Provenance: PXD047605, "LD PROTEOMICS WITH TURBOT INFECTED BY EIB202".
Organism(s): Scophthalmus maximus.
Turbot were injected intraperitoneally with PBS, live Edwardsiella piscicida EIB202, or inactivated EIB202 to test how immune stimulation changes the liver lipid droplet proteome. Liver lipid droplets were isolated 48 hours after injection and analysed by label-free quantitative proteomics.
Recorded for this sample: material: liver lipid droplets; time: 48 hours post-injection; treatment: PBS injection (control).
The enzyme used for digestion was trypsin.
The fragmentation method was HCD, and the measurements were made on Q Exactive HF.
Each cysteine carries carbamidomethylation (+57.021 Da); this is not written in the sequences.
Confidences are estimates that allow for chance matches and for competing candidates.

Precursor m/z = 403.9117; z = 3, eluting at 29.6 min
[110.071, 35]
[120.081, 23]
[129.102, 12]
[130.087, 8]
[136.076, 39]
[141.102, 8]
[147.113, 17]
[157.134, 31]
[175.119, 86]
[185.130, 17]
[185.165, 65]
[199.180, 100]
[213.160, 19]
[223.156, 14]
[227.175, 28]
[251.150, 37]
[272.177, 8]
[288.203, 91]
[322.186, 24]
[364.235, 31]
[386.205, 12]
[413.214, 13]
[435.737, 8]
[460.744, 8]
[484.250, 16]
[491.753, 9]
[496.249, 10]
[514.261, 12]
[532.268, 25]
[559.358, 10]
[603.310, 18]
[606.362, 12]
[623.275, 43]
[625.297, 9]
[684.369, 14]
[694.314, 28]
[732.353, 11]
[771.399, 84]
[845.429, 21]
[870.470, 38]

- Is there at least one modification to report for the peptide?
  No reportable modification.

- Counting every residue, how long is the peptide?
  Residue count: 11.

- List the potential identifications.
  IIIVSSLAHEK
Probability correct: 0.99

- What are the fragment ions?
  110.071 = imm(H); 129.102 = y1-H2O; 130.087 = y1-NH3; 147.113 = y1; 199.180 = a2; 227.175 = b2; 322.186 = LAH internal; 386.205 = y7++; 413.214 = y3; 435.737 = y8++; 484.250 = y4; 684.369 = y6; 771.399 = y7; 870.470 = y8
Probably mixed in: LLHLEAEDLR [z=3] - 175.119 = y1; 288.203 = y2; 364.235 = b3; 603.310 = y5; 606.362 = b5; 732.353 = y6